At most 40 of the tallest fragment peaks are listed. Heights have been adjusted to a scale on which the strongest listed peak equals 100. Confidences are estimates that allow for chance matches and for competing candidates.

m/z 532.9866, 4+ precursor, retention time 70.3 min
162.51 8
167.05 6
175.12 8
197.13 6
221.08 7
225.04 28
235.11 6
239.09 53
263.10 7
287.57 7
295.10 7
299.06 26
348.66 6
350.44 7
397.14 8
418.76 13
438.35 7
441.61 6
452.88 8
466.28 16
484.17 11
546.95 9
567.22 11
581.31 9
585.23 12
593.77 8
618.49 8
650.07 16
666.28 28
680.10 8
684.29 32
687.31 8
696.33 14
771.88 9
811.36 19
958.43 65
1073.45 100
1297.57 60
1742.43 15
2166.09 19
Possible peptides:
* DSGHSTVMQIDFDDDKYR [99%]
Precursor error: +0.3 ppm; Explained intensity: 60%; Backbone bonds with an ion: 12 of 17; Protein: Zinc finger protein-like 1 (zfpl1, A0A6P6PJS3); Protein positions: 224-241
Peak labels:
- y1, 175.12
- y3, 466.28
- y4, 581.31
- y5, 696.33
- y5(2+), 348.66
- y6, 811.36
- y7, 958.43
- y8, 1073.45
- y9(2+), 593.77
- b4, 397.14
- b5, 484.17
- b6, 585.23
- b7, 684.29
- y10-17, 1297.57
- b6-18, 567.22
- b7-18, 666.28
- int(DF-28), 235.11
- int(DF), 263.10

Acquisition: Sample origin: Carassius carassius. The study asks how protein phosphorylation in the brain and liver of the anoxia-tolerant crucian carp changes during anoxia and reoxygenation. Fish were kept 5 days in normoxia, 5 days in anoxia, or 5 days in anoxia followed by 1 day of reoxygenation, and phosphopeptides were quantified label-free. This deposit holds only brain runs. Sample conditions: material: brain; extract: phosphopeptides (TiO2 enrichment). Proteins were cut into peptides with trypsin. Spectra from Q Exactive.